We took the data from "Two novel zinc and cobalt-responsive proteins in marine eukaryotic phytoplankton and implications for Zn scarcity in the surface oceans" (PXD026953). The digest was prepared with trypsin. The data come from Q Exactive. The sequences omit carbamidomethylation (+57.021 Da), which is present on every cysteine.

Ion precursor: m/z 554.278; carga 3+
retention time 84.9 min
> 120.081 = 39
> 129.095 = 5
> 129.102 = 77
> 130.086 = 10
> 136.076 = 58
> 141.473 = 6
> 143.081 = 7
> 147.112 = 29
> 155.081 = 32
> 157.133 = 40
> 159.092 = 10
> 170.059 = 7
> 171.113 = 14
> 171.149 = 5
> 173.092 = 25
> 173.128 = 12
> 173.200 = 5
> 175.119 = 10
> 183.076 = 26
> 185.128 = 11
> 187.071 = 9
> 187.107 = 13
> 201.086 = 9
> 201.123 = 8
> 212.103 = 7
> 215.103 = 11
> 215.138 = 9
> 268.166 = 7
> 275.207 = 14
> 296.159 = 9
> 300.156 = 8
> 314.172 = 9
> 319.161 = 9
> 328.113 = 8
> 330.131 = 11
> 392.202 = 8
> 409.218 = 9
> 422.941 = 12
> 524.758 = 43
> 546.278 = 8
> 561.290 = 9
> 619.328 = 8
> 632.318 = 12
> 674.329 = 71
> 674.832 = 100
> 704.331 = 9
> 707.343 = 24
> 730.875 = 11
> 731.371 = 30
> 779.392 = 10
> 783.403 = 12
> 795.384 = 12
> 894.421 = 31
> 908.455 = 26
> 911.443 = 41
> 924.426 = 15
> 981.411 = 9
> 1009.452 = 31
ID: EALGEIHGAEESYKK (confident, 99%)
Intensity explained: 55% | Protein: GS catalytic domain-containing protein (GLNN, B8CGK1)
Peak labels:
* 147.112 = y1
* 275.207 = y2
* 783.403 = y6
* 392.202 = y6++
* 911.443 = y8
* 524.758 = y9++
* 674.329 = y12++
* 730.875 = y13++
* 201.086 = b2
* 314.172 = b3
* 129.102 = y1-H2O
* 130.086 = y1-NH3
* 319.161 = y5-NH3++
* 894.421 = y8-NH3
* 183.076 = b2-H2O
* 296.159 = b3-H2O
* 173.092 = a2
* 300.156 = LGE internal
* 330.131 = AEE internal
* 136.076 = imm. Y
* 674.832 = y12++ M+1